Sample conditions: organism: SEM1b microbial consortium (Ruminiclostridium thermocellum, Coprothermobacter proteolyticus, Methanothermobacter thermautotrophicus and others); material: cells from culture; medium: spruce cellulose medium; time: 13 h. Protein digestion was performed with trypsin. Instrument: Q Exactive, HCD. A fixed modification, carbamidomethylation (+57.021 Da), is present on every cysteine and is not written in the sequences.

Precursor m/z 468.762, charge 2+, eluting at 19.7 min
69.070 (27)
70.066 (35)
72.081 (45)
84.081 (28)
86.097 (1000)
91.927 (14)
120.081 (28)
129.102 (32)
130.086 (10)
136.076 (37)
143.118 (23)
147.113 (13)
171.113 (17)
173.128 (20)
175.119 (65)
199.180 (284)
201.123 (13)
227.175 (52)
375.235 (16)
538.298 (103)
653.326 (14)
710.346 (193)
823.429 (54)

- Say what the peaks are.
  175.119 y1, 375.235 y3, 538.298 y4, 653.326 y5, 710.346 y6, 823.429 y7, 227.175 b2, 199.180 a2, 143.118 internal LG-CO, 171.113 internal LG, 173.128 internal SI-CO, 201.123 internal SI, 86.097 immonium L/I, 136.076 immonium Y

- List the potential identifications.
  ILGDYSIR 99%

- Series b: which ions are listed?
  b2.

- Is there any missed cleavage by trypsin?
  There are none.

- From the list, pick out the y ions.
  y1, y3, y4, y5, y6 and y7.

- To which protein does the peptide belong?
  Aspartate-semialdehyde dehydrogenase (asd, A3DE16, Acetivibrio thermocellus), residues 216 to 223.